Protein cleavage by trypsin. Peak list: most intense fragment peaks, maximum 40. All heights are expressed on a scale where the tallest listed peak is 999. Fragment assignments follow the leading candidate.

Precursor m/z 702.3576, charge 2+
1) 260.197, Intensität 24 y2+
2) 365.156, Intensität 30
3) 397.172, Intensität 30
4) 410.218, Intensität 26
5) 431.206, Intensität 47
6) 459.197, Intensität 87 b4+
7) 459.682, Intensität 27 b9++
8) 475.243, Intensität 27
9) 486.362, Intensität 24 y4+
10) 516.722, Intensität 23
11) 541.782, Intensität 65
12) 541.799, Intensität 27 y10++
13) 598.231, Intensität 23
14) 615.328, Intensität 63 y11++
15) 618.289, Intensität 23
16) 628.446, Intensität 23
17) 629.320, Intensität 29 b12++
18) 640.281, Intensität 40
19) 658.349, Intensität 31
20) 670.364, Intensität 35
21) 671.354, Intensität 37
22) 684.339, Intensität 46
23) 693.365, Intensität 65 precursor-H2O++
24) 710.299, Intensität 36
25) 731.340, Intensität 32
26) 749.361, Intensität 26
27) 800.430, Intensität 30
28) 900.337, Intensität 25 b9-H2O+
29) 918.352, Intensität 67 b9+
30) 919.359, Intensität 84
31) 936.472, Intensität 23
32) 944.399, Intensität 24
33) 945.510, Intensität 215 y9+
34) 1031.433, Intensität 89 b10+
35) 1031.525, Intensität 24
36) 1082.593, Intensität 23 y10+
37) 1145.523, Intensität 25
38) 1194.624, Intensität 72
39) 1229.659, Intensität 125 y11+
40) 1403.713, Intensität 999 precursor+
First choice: SSFHGDTGELLLK (0.99)
Mods: none
Intensity explained: 68%
Backbone bonds with an ion: 7 of 12
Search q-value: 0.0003
Residues whose order the peaks leave open: G5-E9